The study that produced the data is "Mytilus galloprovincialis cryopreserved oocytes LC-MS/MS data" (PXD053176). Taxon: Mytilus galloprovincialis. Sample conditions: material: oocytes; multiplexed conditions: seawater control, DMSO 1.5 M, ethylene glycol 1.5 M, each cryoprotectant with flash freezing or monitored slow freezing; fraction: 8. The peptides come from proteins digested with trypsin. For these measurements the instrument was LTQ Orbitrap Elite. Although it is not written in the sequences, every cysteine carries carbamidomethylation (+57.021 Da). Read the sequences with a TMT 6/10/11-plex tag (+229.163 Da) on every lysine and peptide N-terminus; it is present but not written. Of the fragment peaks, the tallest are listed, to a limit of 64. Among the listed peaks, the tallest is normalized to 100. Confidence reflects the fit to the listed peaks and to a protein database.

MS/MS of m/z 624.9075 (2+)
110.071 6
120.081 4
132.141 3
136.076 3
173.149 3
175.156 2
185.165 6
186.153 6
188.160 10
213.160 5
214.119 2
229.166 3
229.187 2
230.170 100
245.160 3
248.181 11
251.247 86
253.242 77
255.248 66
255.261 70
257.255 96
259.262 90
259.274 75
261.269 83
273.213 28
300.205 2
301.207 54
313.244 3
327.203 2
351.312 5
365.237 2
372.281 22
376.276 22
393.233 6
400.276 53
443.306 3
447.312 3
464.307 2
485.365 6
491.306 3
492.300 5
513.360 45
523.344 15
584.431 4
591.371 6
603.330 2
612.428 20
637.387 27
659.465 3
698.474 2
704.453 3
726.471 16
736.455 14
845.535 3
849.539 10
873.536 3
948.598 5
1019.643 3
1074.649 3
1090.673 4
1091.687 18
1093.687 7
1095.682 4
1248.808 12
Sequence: AVLVNFK
Conf.: 99%
PTMs: only the fixed ones; Chemical formula: C54[13C]8H103N11[15N]2O13; Precursor mass error: -0.2 ppm; Explained intensity: 36%; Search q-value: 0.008; Precursor neutral mass: 1247.800 Da; Peptide ends: one end was not made by the enzyme
Ions assigned: 120.081 (Imm-F) | 230.170 (tag ion) | 273.213 (a1) | 301.207 (b1) | 327.203 (int. LVN) | 372.281 (a2) | 376.276 (y1) | 400.276 (b2) | 485.365 (a3) | 513.360 (b3) | 523.344 (y2) | 584.431 (a4) | 612.428 (b4) | 637.387 (y3) | 698.474 (a5) | 726.471 (b5) | 736.455 (y4) | 849.539 (y5) | 873.536 (b6) | 1248.808 (parent)